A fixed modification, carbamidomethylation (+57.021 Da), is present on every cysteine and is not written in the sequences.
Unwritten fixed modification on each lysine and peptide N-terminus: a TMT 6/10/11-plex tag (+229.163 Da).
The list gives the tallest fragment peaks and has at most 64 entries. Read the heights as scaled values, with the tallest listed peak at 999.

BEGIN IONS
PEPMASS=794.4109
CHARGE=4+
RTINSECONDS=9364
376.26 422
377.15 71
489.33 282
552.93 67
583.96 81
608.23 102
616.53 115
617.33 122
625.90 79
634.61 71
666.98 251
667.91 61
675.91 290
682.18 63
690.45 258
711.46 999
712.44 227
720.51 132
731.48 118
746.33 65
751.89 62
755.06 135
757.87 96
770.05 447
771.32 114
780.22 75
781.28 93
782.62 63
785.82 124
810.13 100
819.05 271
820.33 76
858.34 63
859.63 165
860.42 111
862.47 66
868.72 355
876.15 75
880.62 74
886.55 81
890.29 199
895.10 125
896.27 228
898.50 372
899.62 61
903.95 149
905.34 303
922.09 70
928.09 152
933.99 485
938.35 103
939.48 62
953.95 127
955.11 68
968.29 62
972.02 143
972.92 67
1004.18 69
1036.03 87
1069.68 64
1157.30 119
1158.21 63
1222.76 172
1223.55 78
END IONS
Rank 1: FFSTPEVETTAVQEFQNQMNQLK
Reliability: 99%
Modifications: only the fixed ones | Calculated monoisotopic mass: 3173.6109 Da | Precursor mass error: +1.1 ppm | Source protein: Torsin-1A-interacting protein 1 (TOR1AIP1, Q5JTV8) | Protein positions: 354-376 | Species: Homo sapiens | Precursor neutral mass: 3173.614 Da | Cleavage: one end was not made by the enzyme
Assignments:
y1: 376.26
y2: 489.33
y3: 617.33
y4: 731.48
y5: 862.47
y7^2: 552.93
y9^2: 690.45
y10^2: 755.06
y11^2: 819.05
y12^2: 868.72
y13^2: 903.95
y16^2: 1069.68
b6: 938.35
b8^2: 583.96
b11^2: 720.51
b12^2: 770.05
b14^2: 898.50
b15^2: 972.02
b16^2: 1036.03
b18^2: 1157.30
b19^2: 1222.76
y11-H2O^2: 810.13
y12-H2O^2: 859.63
y13-H2O^2: 895.10
b11-H2O^2: 711.46
b6 13C: 939.48

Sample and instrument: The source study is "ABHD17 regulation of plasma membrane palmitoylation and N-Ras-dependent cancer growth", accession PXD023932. Sample: Homo sapiens. The sample: strain: OCI-AML3; material: cells. The peptides result from digestion with trypsin. Fragmentation | CID. Low-resolution MS/MS; allow 0.5 m/z on fragment masses.